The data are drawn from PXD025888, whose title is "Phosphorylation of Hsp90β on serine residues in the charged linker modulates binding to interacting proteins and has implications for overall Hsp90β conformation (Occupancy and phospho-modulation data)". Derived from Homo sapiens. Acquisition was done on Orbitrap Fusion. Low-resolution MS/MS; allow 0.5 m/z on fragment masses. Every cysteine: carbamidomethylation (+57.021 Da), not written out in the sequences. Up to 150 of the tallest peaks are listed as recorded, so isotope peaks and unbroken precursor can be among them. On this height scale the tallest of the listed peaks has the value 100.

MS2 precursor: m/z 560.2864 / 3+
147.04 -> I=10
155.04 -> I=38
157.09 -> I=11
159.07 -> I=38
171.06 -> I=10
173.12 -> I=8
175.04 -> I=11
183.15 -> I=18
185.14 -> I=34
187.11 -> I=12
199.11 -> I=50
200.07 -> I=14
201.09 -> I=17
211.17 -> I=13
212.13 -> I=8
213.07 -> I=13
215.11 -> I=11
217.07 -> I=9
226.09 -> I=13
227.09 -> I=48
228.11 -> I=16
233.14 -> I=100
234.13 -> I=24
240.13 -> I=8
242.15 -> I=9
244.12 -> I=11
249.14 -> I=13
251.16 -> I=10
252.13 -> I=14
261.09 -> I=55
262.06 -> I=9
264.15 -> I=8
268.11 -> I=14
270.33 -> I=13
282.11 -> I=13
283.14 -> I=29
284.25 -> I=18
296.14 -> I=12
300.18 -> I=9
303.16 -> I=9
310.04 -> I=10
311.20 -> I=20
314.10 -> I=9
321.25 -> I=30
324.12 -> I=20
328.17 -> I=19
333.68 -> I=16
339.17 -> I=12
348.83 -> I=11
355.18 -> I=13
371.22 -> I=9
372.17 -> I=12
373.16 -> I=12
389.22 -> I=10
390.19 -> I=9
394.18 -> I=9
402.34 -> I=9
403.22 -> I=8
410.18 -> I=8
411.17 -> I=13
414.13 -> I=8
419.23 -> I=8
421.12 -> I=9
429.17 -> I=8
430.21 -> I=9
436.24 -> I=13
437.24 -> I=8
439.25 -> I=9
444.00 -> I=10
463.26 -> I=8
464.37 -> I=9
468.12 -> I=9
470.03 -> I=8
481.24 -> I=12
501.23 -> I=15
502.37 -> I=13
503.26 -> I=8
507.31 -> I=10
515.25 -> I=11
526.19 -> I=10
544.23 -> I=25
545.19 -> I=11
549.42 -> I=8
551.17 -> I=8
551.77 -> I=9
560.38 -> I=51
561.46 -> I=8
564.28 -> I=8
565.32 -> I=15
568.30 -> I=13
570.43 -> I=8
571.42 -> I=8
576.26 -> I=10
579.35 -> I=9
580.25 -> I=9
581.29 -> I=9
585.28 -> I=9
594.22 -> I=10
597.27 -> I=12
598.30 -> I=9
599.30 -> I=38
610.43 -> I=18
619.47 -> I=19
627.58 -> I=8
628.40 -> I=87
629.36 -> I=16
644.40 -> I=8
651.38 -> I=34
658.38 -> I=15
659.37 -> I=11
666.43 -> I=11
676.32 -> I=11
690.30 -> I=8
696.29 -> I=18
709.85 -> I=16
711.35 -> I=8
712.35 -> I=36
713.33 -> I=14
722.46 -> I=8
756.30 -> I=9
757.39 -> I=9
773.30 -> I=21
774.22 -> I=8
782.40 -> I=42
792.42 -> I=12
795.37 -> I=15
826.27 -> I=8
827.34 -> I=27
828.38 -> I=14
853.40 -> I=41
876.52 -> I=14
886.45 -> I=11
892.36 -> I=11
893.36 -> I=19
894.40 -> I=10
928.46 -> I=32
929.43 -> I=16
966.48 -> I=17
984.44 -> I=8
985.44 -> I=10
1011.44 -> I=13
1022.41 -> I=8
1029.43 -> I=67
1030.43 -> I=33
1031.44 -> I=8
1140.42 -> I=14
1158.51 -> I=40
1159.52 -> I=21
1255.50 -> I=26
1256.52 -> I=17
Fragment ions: 155.04: y(1), 321.25: y(2), 436.24: y(3), 599.30: y(4), 712.35: y(5), 827.34: y(6), 414.13: y(6)²⁺, 928.46: y(7), 1029.43: y(8), 515.25: y(8)²⁺, 1158.51: y(9), 1255.50: y(10), 628.40: y(10)²⁺, 709.85: y(11)²⁺, 261.09: b(2), 303.16: y(2)-H2O, 233.14: a(2), 713.33: y(5)+i, 828.38: y(6)+i, 929.43: y(7)+i, 1030.43: y(8)+i, 1159.52: y(9)+i, 1256.52: y(10)+i
Proposed peptide: IFYPETTDIYDR[Label:13C(6)15N(4)]K[Label:13C(6)15N(2)], probability 99%
Modified residues: a heavy SILAC label on R12 and a heavy SILAC label on K13
Precursor mass error: +0.3 ppm
Taxon: Homo sapiens